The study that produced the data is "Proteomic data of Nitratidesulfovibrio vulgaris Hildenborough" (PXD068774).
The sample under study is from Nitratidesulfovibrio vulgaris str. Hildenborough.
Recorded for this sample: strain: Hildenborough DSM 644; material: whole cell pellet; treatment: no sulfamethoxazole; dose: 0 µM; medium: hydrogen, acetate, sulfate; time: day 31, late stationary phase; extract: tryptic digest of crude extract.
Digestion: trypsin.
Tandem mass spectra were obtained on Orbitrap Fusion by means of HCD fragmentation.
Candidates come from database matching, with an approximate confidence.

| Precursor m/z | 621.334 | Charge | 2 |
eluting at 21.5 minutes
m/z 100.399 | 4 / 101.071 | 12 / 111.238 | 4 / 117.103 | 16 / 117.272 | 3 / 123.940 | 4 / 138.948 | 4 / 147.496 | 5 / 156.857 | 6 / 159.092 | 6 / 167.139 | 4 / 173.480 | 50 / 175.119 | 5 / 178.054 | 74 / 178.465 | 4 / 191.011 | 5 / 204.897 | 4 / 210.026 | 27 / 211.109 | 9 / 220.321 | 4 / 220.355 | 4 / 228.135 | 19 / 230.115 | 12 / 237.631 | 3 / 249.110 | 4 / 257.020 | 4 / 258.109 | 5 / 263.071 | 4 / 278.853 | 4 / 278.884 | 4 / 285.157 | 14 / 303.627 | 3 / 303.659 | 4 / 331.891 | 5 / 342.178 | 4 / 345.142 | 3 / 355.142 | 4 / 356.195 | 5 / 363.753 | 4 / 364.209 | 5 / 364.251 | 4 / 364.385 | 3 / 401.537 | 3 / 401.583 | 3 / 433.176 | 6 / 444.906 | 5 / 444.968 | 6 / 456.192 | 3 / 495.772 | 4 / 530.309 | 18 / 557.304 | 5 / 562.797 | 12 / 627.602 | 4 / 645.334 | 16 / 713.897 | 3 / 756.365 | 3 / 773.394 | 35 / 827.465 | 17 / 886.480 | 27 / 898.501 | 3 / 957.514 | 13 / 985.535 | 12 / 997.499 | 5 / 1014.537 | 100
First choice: VQGAIQDQQVR - 99%
Theoretical neutral mass: 1240.6524 Da
Intensity explained: 43%
Bonds covered: 7 of 10
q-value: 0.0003
Taxon: Nitratidesulfovibrio vulgaris
Neutral mass: 1240.653 Da
Fragment annotation:
101.071	imm(Q)
175.119	y1
211.109	b2-NH3
228.135	b2
285.157	b3
356.195	b4
530.309	y4
562.797	y10-H2O 2+
645.334	y5
756.365	y6-NH3
773.394	y6
886.480	y7
957.514	y8
1014.537	y9